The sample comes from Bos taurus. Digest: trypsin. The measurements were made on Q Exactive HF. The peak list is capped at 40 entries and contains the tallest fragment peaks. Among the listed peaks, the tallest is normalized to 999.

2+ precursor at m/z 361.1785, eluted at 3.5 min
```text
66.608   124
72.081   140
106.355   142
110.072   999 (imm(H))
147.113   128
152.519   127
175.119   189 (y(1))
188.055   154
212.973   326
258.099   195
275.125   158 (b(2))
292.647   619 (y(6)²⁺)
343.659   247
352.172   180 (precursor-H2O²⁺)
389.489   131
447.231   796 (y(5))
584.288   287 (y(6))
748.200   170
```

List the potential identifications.
#1 HHAGSGR - 90%

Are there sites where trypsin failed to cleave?
Missed cleavages: none.